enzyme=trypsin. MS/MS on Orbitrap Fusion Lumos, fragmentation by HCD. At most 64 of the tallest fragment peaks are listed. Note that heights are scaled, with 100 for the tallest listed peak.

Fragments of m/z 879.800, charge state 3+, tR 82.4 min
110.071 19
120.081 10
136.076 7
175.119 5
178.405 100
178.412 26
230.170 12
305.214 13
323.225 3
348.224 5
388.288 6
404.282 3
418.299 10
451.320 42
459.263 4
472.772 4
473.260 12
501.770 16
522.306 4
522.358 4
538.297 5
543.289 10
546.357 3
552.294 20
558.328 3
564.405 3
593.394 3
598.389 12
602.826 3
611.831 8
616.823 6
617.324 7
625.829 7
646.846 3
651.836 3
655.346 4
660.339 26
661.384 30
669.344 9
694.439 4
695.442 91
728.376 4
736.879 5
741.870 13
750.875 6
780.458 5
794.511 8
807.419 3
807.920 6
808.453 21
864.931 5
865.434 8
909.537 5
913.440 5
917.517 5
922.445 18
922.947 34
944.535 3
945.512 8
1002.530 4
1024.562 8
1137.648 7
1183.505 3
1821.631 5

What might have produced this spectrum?
[TMTpro]-LGADFHGTFSYLDDVPFK[TMTpro] [confident]

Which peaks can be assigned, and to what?
y3 (695.442), y1 (451.320), b14^2 isotope (922.947), b4 (661.384), b10-H2O^2 (660.339), b5 (808.453), b8^2 (552.294), imm. H (110.071), b14^2 (922.445), b7^2 (501.770), tag ion (305.214), b11-H2O^2 (741.870), b6^2 (473.260), y2 (598.389), imm. F (120.081), b8-H2O^2 (543.289), b1 (418.299), b10^2 (669.344), y4 (794.511), b6 (945.512), b13^2 isotope (865.434), y6 (1024.562), y7 (1137.648), b9^2 (625.829), imm. Y (136.076), b9-H2O^2 isotope (617.324), b9-H2O^2 (616.823), b12^2 isotope (807.920), b11^2 (750.875), a5 (780.458), a6 (917.517), y5 (909.537), b14-H2O^2 (913.440), b13^2 (864.931), y3^2 (348.224), b7 (1002.530), b12^2 (807.419), b3 (546.357)

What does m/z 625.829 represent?
m/z 625.829 is b9^2: the first 9 residues (LGADFHGTF), charge 2+.

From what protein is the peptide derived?
Ubiquitin-associated protein 1 (UBAP1, Q9NZ09), residues 6 to 23.

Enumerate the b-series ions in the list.
b1, b3, b4, b5, b6, b7, b8, b9, b10, b11, b12, b13 and b14.